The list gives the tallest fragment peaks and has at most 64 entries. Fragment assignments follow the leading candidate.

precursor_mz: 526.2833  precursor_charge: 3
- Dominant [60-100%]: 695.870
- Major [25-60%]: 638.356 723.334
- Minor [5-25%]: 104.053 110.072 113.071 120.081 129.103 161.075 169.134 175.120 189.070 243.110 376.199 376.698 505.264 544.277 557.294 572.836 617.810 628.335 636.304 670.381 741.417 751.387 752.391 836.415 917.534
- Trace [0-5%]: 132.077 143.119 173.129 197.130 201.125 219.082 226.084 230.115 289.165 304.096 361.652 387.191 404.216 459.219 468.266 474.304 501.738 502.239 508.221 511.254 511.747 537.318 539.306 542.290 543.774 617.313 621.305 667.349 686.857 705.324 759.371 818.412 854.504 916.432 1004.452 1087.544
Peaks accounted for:
404.216  y3
505.264  y4
636.304  y5
723.334  y6
836.415  y7
557.294  b5
670.381  b6
741.417  b7
854.504  b8
129.103  y1-H2O
387.191  y3-NH3
705.324  y6-H2O
818.412  y7-H2O
104.053  M immonium
Proposed sequence: AKELDLALSMTQEK
Probability: 99%
Molecular formula: C67H117N17O24S; Precursor mass error: +6.5 ppm; Intensity explained: 26%; Bond coverage: 7 of 13; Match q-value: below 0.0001; Taxon: Methanococcus maripaludis; Measured neutral mass: 1575.828 Da

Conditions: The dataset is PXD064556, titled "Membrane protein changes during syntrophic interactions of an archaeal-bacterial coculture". The study covers Nitratidesulfovibrio vulgaris str. Hildenborough and Methanococcus maripaludis S2. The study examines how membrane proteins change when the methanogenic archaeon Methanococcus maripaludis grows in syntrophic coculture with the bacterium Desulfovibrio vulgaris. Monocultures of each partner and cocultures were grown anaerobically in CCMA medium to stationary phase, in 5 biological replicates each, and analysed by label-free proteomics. Sample details: material: whole cells; medium: CCMA medium, anaerobic, 37 °C; time: stationary phase. Proteolysis was carried out with trypsin. Instrument = Orbitrap Exploris 480; fragmentation = HCD.